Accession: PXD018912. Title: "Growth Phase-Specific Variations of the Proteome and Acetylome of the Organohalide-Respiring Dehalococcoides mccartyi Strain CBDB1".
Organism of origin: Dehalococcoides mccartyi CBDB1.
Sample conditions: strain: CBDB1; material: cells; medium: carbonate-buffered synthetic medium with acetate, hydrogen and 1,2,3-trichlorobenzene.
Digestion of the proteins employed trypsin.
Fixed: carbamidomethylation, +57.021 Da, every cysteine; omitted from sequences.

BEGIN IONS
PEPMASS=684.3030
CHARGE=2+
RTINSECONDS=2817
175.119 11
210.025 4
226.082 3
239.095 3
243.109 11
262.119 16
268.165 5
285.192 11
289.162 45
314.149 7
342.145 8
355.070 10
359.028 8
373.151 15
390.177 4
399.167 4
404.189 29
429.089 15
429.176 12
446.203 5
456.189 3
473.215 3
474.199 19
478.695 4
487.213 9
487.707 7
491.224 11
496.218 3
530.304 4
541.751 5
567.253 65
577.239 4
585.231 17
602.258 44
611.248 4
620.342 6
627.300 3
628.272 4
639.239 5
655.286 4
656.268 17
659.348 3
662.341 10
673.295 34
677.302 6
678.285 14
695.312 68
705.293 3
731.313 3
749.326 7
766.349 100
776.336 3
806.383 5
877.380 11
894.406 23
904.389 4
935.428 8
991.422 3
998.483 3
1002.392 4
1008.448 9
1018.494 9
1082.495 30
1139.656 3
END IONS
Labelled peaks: y1 +R = 175.119, y2 +N = 289.162, y3 +D = 404.189, y4 +Y = 567.253, y5 +Q = 695.312, y6 +A = 766.349, y7 +Q = 894.406, y8 +N = 1008.448, b4 = 474.199, b5 +Q = 602.258, b6 +A = 673.295, y5-H2O = 677.302, y5-NH3 = 678.285, y6-NH3 = 749.326, y7-NH3 = 877.380, y8-NH3 = 991.422, y8-NH3++ = 496.218, b3-H2O = 342.145, b4-H2O = 456.189, b5-NH3 = 585.231, b6-H2O = 655.286, b6-NH3 = 656.268, a4 = 446.203, internal NQ = 243.109, internal FN = 262.119, internal NQA = 314.149, internal FNQ = 390.177, internal TFNQ = 491.224
Shortlist:
1. (-17.03)-QTFNQAQYDNR [0.99]
Modifications: cyclisation to pyroglutamate on the N-terminus | Elemental formula: C58H82N18O21 | Mass error: +0.9 ppm | Share of listed intensity explained: 72% | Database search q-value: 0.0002 | Neutral mass: 1366.591 Da